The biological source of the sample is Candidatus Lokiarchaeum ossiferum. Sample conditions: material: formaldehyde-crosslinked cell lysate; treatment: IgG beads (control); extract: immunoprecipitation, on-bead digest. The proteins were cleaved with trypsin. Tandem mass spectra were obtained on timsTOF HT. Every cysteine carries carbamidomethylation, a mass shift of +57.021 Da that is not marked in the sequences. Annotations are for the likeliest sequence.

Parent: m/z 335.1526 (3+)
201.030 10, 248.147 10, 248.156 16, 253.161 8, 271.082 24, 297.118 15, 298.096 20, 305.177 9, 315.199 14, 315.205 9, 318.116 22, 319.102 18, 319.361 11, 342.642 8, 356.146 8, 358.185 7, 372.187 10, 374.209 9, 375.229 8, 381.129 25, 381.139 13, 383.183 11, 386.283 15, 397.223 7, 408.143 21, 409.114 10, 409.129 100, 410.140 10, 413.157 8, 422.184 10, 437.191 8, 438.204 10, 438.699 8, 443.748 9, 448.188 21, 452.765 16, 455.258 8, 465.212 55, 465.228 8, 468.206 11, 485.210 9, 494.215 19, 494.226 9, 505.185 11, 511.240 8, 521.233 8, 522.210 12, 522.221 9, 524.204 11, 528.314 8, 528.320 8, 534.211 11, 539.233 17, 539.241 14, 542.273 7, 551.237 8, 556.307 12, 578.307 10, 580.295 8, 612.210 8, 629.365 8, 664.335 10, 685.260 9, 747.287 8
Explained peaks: 409.129 b3-NH3 | 465.212 y4 | 271.082 b2-H2O | 448.188 y4-NH3 | 408.143 b3-H2O | 248.156 y2 | 539.241 b4 | 522.210 b4-NH3 | 468.206 HICG internal | 438.204 y7 2+ | 578.307 y5 | 305.177 y3 | 521.233 b4-H2O | 358.185 y6 2+
Best candidate: QCHICGTK
Assignment confidence: confident, 99%
Modified residues: only the fixed ones
Calculated monoisotopic mass: 1002.4375 Da
Error: -1.5 ppm
Share of listed intensity explained: 37%
Protein match: Phospholipase D-like domain-containing protein (NEF87_000212, A0ABY6HNF3)
Location: 276-283
Order not fixed by the main ion series: T7-K8